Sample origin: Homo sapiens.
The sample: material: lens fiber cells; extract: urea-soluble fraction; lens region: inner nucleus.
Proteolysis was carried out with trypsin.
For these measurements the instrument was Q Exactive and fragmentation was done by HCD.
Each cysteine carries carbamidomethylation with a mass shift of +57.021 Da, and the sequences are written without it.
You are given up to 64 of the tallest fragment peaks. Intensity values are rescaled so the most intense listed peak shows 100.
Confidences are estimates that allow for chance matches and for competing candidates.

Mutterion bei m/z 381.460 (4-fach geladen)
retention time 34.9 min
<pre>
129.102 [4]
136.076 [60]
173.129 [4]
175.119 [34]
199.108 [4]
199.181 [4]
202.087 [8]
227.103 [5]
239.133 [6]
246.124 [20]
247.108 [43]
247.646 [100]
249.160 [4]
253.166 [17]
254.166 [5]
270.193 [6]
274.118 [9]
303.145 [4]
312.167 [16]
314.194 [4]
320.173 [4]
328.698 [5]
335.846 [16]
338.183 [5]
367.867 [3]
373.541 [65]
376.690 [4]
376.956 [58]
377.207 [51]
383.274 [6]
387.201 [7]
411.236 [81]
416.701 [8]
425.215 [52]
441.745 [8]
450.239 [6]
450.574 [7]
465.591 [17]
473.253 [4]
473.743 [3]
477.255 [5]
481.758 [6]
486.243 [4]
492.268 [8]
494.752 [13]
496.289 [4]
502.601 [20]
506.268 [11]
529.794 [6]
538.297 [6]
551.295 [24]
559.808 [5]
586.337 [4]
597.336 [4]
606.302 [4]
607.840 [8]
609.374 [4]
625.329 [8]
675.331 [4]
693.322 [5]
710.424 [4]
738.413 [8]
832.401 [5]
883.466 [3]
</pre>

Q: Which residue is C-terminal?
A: Arginine (R).

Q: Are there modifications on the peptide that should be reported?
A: Yes, namely deamidation on Q7.

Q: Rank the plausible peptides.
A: QYLLRPQ(deam)EYRR, probability 0.98

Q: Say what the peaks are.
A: y1 (175.12), y3++ (247.65), y4++ (312.17), y5++ (376.69), y6++ (425.22), y7+++ (335.85), y8++ (559.81), y8+++ (373.54), y9+++ (411.24), y10+++ (465.59), b10+++ (450.24), y2-NH3 (314.19), y3-NH3 (477.26), y3-NH3++ (239.13), y4-NH3 (606.30), y6-NH3 (832.40), y6-NH3++ (416.70), y7-NH3++ (494.75), y8-NH3++ (551.30), y9-NH3++ (607.84), b2-H2O (274.12), b3-H2O (387.20), b5-H2O++ (328.70), b7-NH3 (883.47), b7-H2O++ (441.75), b8-H2O++ (506.27), prec-H2O++++ (376.96), internal PQ(deam)-CO (199.11), internal PQ(deam) (227.10), internal LR (270.19), internal YR (320.17), internal LLR (383.27), internal LRPQ(deam) (496.29), Imm-Y (136.08), prec-H2O++++ M+1 (377.21), b10+++ M+1 (450.57)

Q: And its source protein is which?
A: Gamma-crystallin C (CRYGC, P07315), residues 143 to 153.

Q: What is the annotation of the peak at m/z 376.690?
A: Peak m/z 376.690 -> y5++: the last 5 residues (QEYRR), charge 2+.

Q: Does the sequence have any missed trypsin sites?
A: 1; cleavage was missed after R10.